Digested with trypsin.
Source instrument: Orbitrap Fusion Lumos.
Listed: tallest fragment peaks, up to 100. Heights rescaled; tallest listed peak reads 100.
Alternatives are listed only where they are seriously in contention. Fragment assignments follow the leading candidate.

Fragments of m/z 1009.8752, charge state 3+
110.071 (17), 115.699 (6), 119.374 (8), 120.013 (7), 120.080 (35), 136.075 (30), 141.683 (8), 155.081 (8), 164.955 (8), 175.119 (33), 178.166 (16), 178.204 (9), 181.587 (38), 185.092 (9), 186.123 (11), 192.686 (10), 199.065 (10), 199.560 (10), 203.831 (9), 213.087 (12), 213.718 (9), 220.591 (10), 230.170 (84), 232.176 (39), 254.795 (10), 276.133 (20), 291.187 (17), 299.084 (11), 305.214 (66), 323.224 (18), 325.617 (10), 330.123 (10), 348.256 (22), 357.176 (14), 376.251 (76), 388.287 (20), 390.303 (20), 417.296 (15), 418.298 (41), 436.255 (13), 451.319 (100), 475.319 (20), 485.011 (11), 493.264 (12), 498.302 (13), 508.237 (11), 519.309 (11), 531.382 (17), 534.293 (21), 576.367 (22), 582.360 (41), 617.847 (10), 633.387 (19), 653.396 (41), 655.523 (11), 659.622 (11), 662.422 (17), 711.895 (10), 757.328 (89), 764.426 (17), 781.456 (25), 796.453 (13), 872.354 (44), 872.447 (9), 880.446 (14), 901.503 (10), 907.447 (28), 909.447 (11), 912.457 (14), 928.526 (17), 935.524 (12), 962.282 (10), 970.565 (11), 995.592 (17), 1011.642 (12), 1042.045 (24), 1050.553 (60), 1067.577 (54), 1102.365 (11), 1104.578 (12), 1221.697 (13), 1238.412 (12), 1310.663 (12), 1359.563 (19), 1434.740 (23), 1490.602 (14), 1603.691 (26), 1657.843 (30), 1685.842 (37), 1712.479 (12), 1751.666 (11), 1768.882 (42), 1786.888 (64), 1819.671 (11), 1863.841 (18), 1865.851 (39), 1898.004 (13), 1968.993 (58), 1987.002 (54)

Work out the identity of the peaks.
F immonium 120.080
Y immonium 136.075
internal-DP-CO 185.092
internal-DP 213.087
internal-FQ 276.133
whole tag 305.214
a1 348.256
b1 376.251
y1 451.319
b2 475.319
b7++ 534.293
b3 576.367
y2 582.360
b4 633.387
y3 653.396
y4-NH3 764.426
y4 781.456
b5 796.453
y5 928.526
b6-NH3 935.524
b16-NH3++ 1042.045
b16++ 1050.553
b7 1067.577
b9-NH3 1310.663
a12 1657.843
b12 1685.842
b13-H2O 1768.882
b13 1786.888
b15-H2O 1968.993
b15 1987.002

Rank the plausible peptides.
- (+304.21)-AVTGYRDPYTEQTISLFQAMK(+304.21) | 0.99

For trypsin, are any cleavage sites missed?
1 found, after R6.

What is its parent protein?
Plectin (Plec, Q9QXS1), residues 3911 to 3931.

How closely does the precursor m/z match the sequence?
Theoretical m/z 1009.8750; mass error +0.2 ppm.

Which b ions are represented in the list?
b1, b2, b3, b4, b5, b7, b12, b13, b15 and b16.